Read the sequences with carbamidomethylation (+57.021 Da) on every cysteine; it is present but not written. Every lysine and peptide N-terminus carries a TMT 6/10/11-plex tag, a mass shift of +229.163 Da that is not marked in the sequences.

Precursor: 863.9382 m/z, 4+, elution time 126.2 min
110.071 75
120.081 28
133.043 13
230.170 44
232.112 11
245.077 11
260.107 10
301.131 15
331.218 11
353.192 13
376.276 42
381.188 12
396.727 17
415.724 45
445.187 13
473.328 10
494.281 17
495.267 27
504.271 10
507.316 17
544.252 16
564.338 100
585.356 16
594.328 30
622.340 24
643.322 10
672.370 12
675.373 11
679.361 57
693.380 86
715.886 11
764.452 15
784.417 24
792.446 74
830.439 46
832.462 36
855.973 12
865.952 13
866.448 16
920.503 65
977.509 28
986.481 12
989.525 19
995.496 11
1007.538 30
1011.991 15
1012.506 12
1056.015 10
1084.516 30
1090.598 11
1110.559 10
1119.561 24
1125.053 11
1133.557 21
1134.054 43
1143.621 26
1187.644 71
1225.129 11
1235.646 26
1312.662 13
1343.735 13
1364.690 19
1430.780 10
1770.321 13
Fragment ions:
m/z 376.276: y(1)
m/z 507.316: y(2)
m/z 564.338: y(3)
m/z 693.380: y(4)
m/z 830.439: y(5)
m/z 415.724: y(5)^2
m/z 977.509: y(6)
m/z 1090.598: y(7)
m/z 1187.644: y(8)
m/z 594.328: y(8)^2
m/z 1343.735: y(10)
m/z 672.370: y(10)^2
m/z 715.886: y(11)^2
m/z 784.417: y(12)^2
m/z 865.952: y(13)^2
m/z 995.496: y(15)^2
m/z 331.218: b(1)
m/z 494.281: b(2)
m/z 622.340: b(3)
m/z 679.361: b(4)
m/z 792.446: b(5)
m/z 920.503: b(6)
m/z 1007.538: b(7)
m/z 1235.646: b(9)
m/z 1364.690: b(10)
m/z 1011.991: b(15)^2
m/z 1133.557: b(18)^2
m/z 675.373: y(4)-H2O
m/z 989.525: b(7)-H2O
m/z 764.452: a(5)
m/z 232.112: int(VC-CO)
m/z 245.077: int(DE)
m/z 260.107: int(VC)
m/z 301.131: int(YH)
m/z 381.188: int(HSGV)
m/z 110.071: imm(H)
m/z 120.081: imm(F)
m/z 133.043: imm(C(cam))
m/z 230.170: tag ion
m/z 866.448: y(13)^2 isotope
m/z 1134.054: b(18)^2 isotope
Peptide call: TYQGLQSLDEVCVYHSGVPIFHEGMK
Assignment confidence: high
Modifications: only the fixed ones
Chemical formula: C149[13C]8H240N36[15N]2O45S2
Precursor error: -2.1 ppm
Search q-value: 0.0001
Source protein: Cysteine and histidine-rich domain-containing protein 1 (CHORDC1, A0ABI7XJE8)
Position in protein: 146-171
Taxon: Felis catus
Residues whose order the peaks leave open: L8-D9, C12-V13, G17-V18

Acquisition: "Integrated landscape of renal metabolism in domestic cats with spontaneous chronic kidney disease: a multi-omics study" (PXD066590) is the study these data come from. This one is from Felis catus. Experimental condition: material: kidney medulla. Proteins were digested with trypsin. Measurements were performed with Orbitrap Fusion Lumos as the instrument.